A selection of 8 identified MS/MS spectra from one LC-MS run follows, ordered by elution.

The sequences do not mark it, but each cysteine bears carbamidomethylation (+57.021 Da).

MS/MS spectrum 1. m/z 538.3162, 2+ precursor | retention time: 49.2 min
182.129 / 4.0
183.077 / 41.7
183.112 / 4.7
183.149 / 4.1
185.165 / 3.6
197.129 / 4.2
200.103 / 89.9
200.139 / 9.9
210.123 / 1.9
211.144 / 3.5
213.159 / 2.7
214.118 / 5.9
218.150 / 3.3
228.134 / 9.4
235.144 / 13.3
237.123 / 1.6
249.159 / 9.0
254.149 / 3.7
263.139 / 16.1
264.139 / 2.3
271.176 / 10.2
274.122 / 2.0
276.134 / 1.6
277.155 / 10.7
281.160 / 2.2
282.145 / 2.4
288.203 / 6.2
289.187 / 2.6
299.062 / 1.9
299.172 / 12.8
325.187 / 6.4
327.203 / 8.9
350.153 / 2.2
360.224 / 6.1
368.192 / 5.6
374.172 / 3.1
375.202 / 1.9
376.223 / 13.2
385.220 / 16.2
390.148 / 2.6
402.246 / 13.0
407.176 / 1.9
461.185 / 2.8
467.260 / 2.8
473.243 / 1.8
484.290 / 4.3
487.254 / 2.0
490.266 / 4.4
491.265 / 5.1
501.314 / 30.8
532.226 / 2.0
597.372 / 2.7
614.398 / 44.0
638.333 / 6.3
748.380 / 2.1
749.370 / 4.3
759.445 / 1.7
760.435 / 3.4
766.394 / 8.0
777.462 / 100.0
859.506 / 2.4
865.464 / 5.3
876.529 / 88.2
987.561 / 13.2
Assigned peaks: 183.08 (b2-NH3), 185.17 (internal LV-CO), 200.10 (b2), 200.14 (internal QV-CO), 213.16 (internal LV), 214.12 (internal VN), 228.13 (internal QV), 235.14 (internal VY-CO), 249.16 (internal YL-CO), 263.14 (internal VY), 271.18 (a3), 277.16 (internal YL), 281.16 (b3-H2O), 282.15 (b3-NH3), 288.20 (y2), 299.17 (b3), 327.20 (internal LVN), 376.22 (internal VYL), 385.22 (y3-NH3), 402.25 (y3), 484.29 (y4-NH3), 490.27 (internal YLVN), 501.31 (y4), 597.37 (y5-NH3), 614.40 (y5), 760.44 (y6-NH3), 777.46 (y6), 859.51 (y7-NH3), 876.53 (y7), 987.56 (y8-NH3)
Sequence: AQVYLVNLR
Match probability: 99%
Other possibilities: nothing close
Precursor mass error: -0.7 ppm
Matched intensity: 84%
Organism: Leishmania mexicana
Measured neutral mass: 1074.618 Da

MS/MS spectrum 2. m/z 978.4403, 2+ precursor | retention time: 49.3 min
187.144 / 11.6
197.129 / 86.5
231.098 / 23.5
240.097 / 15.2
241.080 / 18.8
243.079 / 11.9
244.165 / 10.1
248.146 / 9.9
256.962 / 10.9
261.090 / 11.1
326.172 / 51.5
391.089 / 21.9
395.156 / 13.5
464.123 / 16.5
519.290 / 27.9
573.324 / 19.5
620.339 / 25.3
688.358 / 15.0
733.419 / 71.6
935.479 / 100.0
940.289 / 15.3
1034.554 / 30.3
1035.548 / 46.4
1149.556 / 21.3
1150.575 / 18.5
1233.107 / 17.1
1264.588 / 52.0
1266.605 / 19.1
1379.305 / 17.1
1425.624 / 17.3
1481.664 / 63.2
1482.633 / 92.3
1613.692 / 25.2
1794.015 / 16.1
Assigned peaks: 187.14 (a2), 197.13 (b2-H2O), 231.10 (internal TE), 243.08 (internal EM-H2O), 261.09 (internal EM), 326.17 (b3-H2O), 391.09 (internal CDD), 464.12 (internal MGCD), 519.29 (y5), 620.34 (y6), 733.42 (y7), 935.48 (y9), 1034.55 (y10), 1149.56 (y11), 1264.59 (y12), 1481.66 (y14)
Sequence: LTEMGCDDVSDLTSGSLR
Match probability: 90%
Other possibilities: nothing close
Precursor mass error: +2.5 ppm
Matched intensity: 61%
Organism: Leishmania mexicana
Measured neutral mass: 1954.866 Da

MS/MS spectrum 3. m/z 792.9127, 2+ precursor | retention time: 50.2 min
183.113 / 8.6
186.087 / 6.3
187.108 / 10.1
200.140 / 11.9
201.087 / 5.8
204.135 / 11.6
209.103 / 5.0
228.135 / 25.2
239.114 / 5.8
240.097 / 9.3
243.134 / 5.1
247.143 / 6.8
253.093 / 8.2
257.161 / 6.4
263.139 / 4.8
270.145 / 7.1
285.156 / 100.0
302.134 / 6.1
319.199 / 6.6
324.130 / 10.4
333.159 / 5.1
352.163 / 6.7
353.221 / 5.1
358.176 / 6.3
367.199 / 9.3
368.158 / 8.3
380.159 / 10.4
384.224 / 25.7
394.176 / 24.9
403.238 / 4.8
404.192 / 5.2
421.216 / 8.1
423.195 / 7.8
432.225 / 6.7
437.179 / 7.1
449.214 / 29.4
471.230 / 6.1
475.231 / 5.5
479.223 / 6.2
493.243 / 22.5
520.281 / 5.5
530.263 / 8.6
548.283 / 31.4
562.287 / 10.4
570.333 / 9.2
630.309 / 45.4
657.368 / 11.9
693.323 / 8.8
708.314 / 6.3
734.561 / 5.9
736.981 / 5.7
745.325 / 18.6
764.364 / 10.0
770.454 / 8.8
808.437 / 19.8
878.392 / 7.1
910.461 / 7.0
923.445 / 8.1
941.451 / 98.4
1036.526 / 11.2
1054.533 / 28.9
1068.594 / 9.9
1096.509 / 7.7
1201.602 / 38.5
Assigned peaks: 200.14 (internal VQ-CO), 228.14 (internal VQ), 247.14 (internal VF), 253.09 (internal DH), 257.16 (a3), 285.16 (b3), 352.16 (internal VDH), 367.20 (b4-NH3), 384.22 (b4), 394.18 (y3), 449.21 (internal PVDH), 471.23 (y8++), 475.23 (y4-H2O), 493.24 (y4), 548.28 (internal PVDHV), 630.31 (y5), 708.31 (internal PVDHVC), 745.33 (y6), 923.45 (y8-H2O), 941.45 (y8), 1036.53 (y9-H2O), 1054.53 (y9), 1201.60 (y10)
Sequence: GVQVFLPVDHVCSK
Match probability: 99%
Other possibilities: nothing close
Precursor mass error: -1.4 ppm
Matched intensity: 64%
Measured neutral mass: 1583.811 Da

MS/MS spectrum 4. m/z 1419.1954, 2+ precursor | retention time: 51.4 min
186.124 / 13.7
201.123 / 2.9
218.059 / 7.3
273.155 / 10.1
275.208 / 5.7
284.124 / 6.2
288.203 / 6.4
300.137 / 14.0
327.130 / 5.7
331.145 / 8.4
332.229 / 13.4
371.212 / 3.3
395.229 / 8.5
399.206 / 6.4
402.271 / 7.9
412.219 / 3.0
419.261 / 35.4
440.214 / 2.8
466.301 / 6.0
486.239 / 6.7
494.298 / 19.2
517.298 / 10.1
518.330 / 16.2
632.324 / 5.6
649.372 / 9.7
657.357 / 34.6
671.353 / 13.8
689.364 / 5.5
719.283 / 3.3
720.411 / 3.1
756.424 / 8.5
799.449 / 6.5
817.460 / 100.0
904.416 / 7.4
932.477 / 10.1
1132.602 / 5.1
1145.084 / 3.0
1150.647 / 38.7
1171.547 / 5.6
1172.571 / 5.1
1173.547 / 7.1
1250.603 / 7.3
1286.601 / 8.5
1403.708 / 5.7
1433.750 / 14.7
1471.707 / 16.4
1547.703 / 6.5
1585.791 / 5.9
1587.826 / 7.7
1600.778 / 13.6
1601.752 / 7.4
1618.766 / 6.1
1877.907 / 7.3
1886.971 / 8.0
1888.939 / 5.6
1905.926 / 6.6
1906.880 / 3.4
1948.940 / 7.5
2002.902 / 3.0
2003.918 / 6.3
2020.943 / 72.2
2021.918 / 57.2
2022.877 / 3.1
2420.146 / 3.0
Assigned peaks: 186.12 (internal GK), 201.12 (internal TV), 273.16 (internal SGK), 275.21 (y2), 284.12 (internal DPA), 300.14 (internal PAM), 332.23 (y3), 399.21 (internal PAMV), 419.26 (y4), 486.24 (internal PAMVS), 518.33 (y5), 649.37 (y6), 720.41 (y7), 799.45 (y8-H2O), 817.46 (y8), 932.48 (y9), 1132.60 (y11), 1286.60 (b12), 1547.70 (b14), 1618.77 (b15), 1877.91 (a18), 1888.94 (y19-NH3), 1905.93 (b18), 2002.90 (b19-H2O), 2003.92 (b19-NH3), 2020.94 (b19)
Sequence: FGTDEPREPSGLFNASTVDPAMVSGKK
Match probability: 90%
Other possibilities: nothing close
Precursor mass error: +2.1 ppm
Matched intensity: 50%
Organism: Leishmania mexicana
Measured neutral mass: 2836.376 Da

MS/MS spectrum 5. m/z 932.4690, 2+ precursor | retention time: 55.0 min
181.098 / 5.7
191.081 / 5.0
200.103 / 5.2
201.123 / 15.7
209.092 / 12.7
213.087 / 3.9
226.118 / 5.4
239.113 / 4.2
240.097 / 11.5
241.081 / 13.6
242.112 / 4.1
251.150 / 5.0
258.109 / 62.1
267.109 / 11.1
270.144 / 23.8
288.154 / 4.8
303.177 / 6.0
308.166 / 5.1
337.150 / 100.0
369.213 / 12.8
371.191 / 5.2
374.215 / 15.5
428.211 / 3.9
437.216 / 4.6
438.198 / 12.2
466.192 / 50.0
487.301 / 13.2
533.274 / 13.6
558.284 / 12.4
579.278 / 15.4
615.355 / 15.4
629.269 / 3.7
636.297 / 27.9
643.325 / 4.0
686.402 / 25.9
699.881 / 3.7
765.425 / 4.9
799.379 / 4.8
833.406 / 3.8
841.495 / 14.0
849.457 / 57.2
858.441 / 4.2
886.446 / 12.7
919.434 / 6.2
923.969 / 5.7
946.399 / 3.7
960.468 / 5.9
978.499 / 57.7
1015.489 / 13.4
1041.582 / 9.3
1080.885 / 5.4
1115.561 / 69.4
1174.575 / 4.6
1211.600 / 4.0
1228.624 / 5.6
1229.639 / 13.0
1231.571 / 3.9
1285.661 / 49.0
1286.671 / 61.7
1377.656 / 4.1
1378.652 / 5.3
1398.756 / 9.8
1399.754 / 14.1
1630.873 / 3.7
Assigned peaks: 181.10 (a2), 191.08 (b2-H2O), 200.10 (internal AQ), 209.09 (b2), 226.12 (internal PQ), 239.11 (internal HE-CO), 240.10 (internal QE-H2O), 251.15 (internal LH), 258.11 (internal QE), 267.11 (internal HE), 303.18 (y2), 337.15 (b3), 371.19 (internal QEL), 374.22 (y3), 428.21 (internal QELG), 437.22 (internal GLHE), 438.20 (a4), 466.19 (b4), 487.30 (y4), 558.28 (y9++), 579.28 (b5), 615.36 (y5), 636.30 (b6), 643.33 (y11++), 686.40 (y6), 699.88 (y12++), 849.46 (y7), 886.45 (b8), 923.97 (prec-NH3++), 978.50 (y8), 1015.49 (b9), 1115.56 (y9), 1211.60 (y10-NH3), 1228.62 (y10), 1231.57 (b11-H2O), 1285.66 (y11), 1286.67 (y11 13C), 1377.66 (b12), 1378.65 (b12 13C), 1398.76 (y12), 1399.75 (y12 13C)
Sequence: [-17.0265]-QPQELGLHEYAQLAQR
Match probability: 99%
Other possibilities: nothing close
Precursor mass error: -2.2 ppm
Matched intensity: 82%
Organism: Leishmania mexicana
Measured neutral mass: 1862.923 Da

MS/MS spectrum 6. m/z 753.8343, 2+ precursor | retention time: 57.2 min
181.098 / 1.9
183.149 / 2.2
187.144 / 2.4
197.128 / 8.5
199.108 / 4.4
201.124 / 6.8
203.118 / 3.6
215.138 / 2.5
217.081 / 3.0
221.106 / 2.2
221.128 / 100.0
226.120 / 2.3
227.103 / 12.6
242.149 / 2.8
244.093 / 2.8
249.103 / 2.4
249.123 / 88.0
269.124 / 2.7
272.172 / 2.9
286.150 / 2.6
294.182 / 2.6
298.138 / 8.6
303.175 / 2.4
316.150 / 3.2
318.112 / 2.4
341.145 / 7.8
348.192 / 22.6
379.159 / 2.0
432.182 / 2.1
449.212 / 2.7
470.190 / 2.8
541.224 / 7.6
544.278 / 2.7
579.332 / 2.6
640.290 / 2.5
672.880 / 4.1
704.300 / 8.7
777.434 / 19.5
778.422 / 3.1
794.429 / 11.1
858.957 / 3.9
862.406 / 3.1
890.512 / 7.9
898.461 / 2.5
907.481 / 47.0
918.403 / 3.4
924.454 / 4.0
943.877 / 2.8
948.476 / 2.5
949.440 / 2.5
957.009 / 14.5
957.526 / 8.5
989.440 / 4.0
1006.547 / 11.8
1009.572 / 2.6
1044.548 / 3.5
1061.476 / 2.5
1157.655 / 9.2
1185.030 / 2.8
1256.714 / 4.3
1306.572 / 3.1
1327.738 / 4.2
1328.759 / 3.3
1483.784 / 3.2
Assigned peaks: 201.12 (b2), 294.18 (y2), 298.14 (b3-H2O), 316.15 (b3), 544.28 (y4), 704.30 (b7), 918.40 (y7), 989.44 (y8)
Sequence: VTDMAADVCSYFK
Match probability: 90%
Other possibilities: nothing close
Precursor mass error: +0.7 ppm
Matched intensity: 7%
Measured neutral mass: 1505.654 Da

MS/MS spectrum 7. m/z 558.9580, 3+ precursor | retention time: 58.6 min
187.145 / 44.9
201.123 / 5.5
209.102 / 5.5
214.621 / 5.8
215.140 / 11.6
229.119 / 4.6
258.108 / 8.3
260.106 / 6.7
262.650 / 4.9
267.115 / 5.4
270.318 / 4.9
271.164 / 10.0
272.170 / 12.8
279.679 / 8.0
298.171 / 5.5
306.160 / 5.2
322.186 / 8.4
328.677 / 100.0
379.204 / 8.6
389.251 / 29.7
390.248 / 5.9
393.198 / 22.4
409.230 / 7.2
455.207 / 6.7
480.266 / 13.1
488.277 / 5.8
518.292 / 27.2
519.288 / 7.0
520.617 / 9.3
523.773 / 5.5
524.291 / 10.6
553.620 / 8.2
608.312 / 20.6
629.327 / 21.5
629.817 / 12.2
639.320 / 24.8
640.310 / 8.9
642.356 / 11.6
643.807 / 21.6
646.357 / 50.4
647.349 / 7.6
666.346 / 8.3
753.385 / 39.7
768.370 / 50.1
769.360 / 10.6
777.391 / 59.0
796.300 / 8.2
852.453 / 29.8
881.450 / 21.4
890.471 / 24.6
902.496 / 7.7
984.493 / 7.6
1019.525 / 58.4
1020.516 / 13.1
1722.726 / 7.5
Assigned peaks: 187.15 (internal LT-CO), 201.12 (internal ID-CO), 214.62 (b3++), 215.14 (internal LT), 229.12 (internal ID), 258.11 (internal QE), 260.11 (internal MQ), 262.65 (b4-NH3++), 271.16 (b4++), 328.68 (b5++), 389.25 (y3), 393.20 (b6++), 518.29 (y4), 520.62 (y12+++), 524.29 (b4-NH3), 629.33 (y5-NH3), 639.32 (b5-NH3), 643.81 (b10++), 646.36 (y5), 768.37 (b6-NH3), 777.39 (y6), 881.45 (b7-NH3), 890.47 (y7), 1019.53 (y8)
Sequence: DRRIDEIMQELTR
Match probability: 99%
Other possibilities: nothing close
Precursor mass error: +0.2 ppm
Matched intensity: 67%
Organism: Leishmania mexicana
Measured neutral mass: 1673.852 Da

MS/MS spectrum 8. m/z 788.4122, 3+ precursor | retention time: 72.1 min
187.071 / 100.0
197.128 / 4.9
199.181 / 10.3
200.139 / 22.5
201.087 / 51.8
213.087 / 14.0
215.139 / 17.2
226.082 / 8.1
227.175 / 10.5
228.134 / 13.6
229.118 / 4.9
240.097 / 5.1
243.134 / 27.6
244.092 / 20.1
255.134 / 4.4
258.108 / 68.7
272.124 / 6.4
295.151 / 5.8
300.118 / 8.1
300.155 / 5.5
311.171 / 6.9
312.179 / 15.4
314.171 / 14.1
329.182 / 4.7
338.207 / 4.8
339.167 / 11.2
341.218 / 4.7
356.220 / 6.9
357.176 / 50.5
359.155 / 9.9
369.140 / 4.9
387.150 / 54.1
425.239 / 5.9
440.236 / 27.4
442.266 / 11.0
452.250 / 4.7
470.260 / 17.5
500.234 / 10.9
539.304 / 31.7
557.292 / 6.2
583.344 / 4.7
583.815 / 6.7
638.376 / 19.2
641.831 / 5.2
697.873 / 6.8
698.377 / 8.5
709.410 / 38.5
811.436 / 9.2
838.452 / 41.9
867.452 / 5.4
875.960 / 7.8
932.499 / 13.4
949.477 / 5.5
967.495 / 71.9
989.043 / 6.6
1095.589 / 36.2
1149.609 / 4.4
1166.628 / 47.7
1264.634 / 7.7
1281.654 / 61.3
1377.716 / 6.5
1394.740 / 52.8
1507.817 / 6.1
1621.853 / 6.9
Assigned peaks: 187.07 (b2), 199.18 (internal IL-CO), 200.14 (internal AK), 201.09 (internal AE), 215.14 (internal EI-CO), 226.08 (internal EN-H2O), 227.18 (internal IL), 228.13 (internal NI), 229.12 (internal LD), 240.10 (b3-H2O), 243.13 (internal EI), 244.09 (internal EN), 258.11 (b3), 272.12 (internal AAE), 295.15 (y2-NH3), 300.16 (internal LDA), 311.17 (internal AKE-H2O), 312.18 (y2), 314.17 (internal AEI), 329.18 (internal AKE), 338.21 (internal EIL-H2O), 339.17 (internal LEN-H2O), 341.22 (internal NIL), 356.22 (internal EIL), 357.18 (internal LEN), 359.16 (a4), 369.14 (b4-H2O), 387.15 (b4), 440.24 (y3), 470.26 (internal ILEN), 500.23 (b5), 539.30 (y4), 583.82 (y10++), 638.38 (y5), 697.87 (y12++), 698.38 (y12++ 13C), 709.41 (y6), 811.44 (y14++), 838.45 (y7), 867.45 (y15-NH3++), 875.96 (y15++), 932.50 (y16++), 949.48 (y8-H2O), 967.50 (y8), 989.04 (y17++), 1095.59 (y9), 1149.61 (y10-NH3), 1166.63 (y10), 1264.63 (y11-NH3), 1281.65 (y11), 1377.72 (y12-NH3), 1394.74 (y12), 1507.82 (y13), 1621.85 (y14)
Sequence: DAAEILENILDAKEEAVVQHR
Match probability: 99%
Other possibilities: nothing close
Precursor mass error: +0.8 ppm
Matched intensity: 94%
Organism: Leishmania mexicana
Measured neutral mass: 2362.215 Da

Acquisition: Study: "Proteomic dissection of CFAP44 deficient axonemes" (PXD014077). Organism of origin: Leishmania mexicana MHOM/GT/2001/U1103. Recorded for this sample: strain: MHOM/GT/2001/U1103 Cas9 T7; material: flagellar skeletons (axonemes) of promastigotes; genotype: parental (Cas9 T7); extract: detergent- and salt-insoluble flagellar skeleton fraction. Protein digestion was performed with trypsin. MS instrument: Q Exactive | fragmentation: HCD.